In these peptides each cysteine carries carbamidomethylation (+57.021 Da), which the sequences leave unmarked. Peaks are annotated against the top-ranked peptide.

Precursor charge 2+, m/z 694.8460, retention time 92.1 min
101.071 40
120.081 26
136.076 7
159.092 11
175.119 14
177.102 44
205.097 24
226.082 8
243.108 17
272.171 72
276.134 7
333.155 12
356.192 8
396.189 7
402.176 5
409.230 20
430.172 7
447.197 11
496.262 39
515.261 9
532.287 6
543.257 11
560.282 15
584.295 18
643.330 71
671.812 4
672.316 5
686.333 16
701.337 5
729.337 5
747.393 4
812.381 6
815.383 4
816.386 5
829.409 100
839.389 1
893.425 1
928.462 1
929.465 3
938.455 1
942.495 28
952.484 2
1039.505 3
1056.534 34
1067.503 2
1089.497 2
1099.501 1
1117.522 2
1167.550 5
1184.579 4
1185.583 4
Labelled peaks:
ion	m/z
immonium Q	101.071
immonium F	120.081
immonium W	159.092
y1	175.119
a2	177.102
b2	205.097
int QN	243.108
y2	272.171
int FQ	276.134
b3	333.155
int QNL	356.192
y3	409.230
b4-NH3	430.172
b4	447.197
y4	496.262
a5	532.287
b5-NH3	543.257
b5	560.282
y5	643.330
p-NH3^2	686.333
b6-NH3	729.337
y6-NH3	812.381
y6	829.409
b7	893.425
y7	942.495
y8-NH3	1039.505
y8	1056.534
b9-H2O	1099.501
b9	1117.522
Likeliest peptide: GFQNLWFSHPR, firm, 99%
Modified residues: none
Mass error: -0.8 ppm
Explained intensity: 86%
Protein's organism: Caenorhabditis elegans
Order not shown by the fragments: G1-F2

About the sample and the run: The biological material was derived from Caenorhabditis elegans. Conditions of this sample: material: whole worms; extract: tryptic digest of worm lysate. Protease for the digest: trypsin. What were the spectra measured on? Q Exactive.